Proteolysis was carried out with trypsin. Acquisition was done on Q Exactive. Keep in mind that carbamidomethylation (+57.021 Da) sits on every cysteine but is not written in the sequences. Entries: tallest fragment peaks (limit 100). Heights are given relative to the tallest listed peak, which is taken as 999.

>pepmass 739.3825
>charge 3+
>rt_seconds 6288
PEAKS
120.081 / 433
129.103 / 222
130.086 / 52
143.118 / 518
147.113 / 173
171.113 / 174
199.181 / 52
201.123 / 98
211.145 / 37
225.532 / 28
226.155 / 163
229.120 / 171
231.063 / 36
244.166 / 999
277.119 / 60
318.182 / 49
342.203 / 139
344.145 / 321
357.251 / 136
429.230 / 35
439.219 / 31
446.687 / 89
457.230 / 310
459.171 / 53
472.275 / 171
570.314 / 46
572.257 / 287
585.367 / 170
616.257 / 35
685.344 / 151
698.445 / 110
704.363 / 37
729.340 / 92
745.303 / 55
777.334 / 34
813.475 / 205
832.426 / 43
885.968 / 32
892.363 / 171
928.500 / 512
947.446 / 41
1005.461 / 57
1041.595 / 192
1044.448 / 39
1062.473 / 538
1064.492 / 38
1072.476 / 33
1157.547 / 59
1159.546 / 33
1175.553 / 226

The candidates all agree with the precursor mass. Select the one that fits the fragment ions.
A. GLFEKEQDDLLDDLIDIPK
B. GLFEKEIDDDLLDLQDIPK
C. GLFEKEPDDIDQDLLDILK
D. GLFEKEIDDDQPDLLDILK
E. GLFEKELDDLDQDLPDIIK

Candidate A.

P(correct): 0.99
Ions assigned:
120.081 imm. F
129.103 y1-H2O
130.086 y1-NH3
143.118 a2
147.113 y1
171.113 b2
201.123 int. DL-CO
211.145 int. IP
226.155 y2-H2O
229.120 int. DL
231.063 int. DD
244.166 y2
277.119 int. FE
318.182 b3
342.203 int. DLL
344.145 int. DDL
357.251 y3
457.230 int. DDLL
472.275 y4
585.367 y5
698.445 y6
704.363 b6
813.475 y7
832.426 b7
928.500 y8
947.446 b8
1041.595 y9
1062.473 b9
1157.547 b10-H2O
1175.553 b10